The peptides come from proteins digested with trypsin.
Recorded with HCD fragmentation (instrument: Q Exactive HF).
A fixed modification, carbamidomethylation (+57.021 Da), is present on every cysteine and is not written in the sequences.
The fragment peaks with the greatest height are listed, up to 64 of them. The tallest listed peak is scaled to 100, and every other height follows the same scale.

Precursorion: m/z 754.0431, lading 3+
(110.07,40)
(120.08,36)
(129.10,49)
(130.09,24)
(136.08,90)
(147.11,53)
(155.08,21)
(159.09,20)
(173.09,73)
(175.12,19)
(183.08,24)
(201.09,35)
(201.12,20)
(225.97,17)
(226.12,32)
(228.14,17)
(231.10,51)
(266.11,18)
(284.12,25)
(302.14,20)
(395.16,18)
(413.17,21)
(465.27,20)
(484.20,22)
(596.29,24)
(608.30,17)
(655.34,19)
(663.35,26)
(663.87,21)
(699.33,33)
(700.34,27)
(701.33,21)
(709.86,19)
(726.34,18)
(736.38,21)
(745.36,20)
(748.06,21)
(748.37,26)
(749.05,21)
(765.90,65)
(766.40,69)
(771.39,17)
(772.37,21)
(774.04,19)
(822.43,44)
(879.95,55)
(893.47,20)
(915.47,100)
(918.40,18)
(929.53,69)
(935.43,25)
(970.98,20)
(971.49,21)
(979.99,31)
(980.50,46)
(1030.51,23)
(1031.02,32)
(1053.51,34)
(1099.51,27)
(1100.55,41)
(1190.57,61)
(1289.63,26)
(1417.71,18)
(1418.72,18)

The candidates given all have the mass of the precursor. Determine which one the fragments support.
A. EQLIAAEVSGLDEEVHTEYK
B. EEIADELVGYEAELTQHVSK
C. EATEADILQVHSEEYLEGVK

Choose C, EATEADILQVHSEEYLEGVK. For the b and y ions, the match counts are 1 for A, 1 for B and 13 for C.

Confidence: 0.90
Assignments: y16²⁺ 915.47; imm Y 136.08; a2 173.09; y13²⁺ isotope 766.40; y13²⁺ 765.90; y10 1190.57; y15²⁺ 879.95; y1 147.11; internal-TE 231.10; y1-H2O 129.10; y17²⁺ isotope 980.50; y14²⁺ 822.43; imm H 110.07; b2 201.09; y9 1053.51; y18²⁺ isotope 1031.02; y17²⁺ 979.99; y12-H2O²⁺ 700.34; prec-NH3³⁺ 748.37; y11 1289.63; b3-H2O 284.12; y1-NH3 130.09; b2-H2O 183.08; y18²⁺ 1030.51; b5-H2O 484.20; b4-H2O 413.17; y17-NH3²⁺ 971.49; y17-H2O²⁺ 970.98; b3 302.14; y12 isotope 1418.72; y12 1417.71; internal-QV 228.14